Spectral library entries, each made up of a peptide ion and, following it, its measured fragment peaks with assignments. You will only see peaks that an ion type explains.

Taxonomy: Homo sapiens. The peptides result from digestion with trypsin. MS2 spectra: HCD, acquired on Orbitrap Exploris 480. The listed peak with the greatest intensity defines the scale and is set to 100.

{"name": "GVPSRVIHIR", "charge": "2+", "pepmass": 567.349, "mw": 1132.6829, "data": [[129.10,100,"a2"],[157.10,10,"b2"],[158.09,4,"y1-NH3"],[169.13,4,"internal VP-CO"],[175.12,78,"y1"],[185.09,4,"internal PS"],[197.13,3,"internal VP"],[226.15,7,"a3"],[271.18,4,"y2-NH3"],[288.20,4,"y2"],[408.24,4,"y3-NH3"],[423.75,12,"b8²⁺"],[425.26,8,"y3"],[480.29,5,"b9²⁺"],[480.79,84,"y8-NH3²⁺"],[489.30,31,"y8²⁺"],[497.28,5,"b5"],[538.34,7,"y4"],[558.35,19,"parent-H2O²⁺"],[558.84,36,"parent-NH3²⁺"],[637.41,12,"y5"],[690.41,4,"internal PSRVIH"],[709.43,9,"b7"],[776.49,5,"y6-NH3"],[818.50,3,"a8"],[846.50,24,"b8"],[863.52,13,"y7-NH3"],[931.58,22,"a9"],[959.58,20,"b9"],[960.58,40,"y8-NH3"],[977.59,8,"y8"]]}
ID confidence: almost certain, 99%